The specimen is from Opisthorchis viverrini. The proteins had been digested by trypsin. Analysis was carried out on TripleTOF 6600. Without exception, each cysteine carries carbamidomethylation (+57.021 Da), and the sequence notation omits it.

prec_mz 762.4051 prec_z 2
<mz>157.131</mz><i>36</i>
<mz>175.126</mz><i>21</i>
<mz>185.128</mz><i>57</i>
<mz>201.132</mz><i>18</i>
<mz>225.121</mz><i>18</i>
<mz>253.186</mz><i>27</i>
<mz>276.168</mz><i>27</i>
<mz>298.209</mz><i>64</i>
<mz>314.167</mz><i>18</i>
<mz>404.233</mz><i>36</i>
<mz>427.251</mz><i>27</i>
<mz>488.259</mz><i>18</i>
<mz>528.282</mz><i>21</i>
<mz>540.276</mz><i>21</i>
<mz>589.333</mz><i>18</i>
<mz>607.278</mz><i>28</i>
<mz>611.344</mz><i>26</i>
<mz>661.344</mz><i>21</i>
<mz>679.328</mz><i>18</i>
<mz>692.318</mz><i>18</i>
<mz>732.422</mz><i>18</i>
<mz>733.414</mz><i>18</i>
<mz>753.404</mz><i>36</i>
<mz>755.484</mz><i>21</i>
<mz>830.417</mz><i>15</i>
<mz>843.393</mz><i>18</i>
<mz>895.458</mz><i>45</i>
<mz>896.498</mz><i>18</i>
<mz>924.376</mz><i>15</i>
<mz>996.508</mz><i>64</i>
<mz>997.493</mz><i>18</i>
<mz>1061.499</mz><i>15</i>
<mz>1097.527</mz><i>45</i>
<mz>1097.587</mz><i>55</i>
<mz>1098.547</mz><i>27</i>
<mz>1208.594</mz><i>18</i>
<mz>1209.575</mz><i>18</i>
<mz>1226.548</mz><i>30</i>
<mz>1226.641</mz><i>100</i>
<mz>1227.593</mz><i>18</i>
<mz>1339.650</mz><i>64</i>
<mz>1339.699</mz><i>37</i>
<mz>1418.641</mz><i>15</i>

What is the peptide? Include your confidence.
* ALLETTYNTLQTR (almost certain, 99%)

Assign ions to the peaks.
157.131 a2 | 175.126 y1 | 185.128 b2 | 276.168 y2 | 298.209 b3 | 404.233 y3 | 427.251 b4 | 528.282 b5 | 540.276 y9-H2O++ | 611.344 b6-H2O | 661.344 y11-H2O++ | 732.422 y6 | 753.404 p-H2O++ | 895.458 y7 | 996.508 y8 | 1097.587 y9 | 1208.594 y10-H2O | 1209.575 y10-NH3 | 1226.641 y10 | 1339.699 y11

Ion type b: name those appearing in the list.
b2, b3, b4 and b5.

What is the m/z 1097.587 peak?
m/z 1097.587 is y9: the last 9 residues (TTYNTLQTR), charge 1+.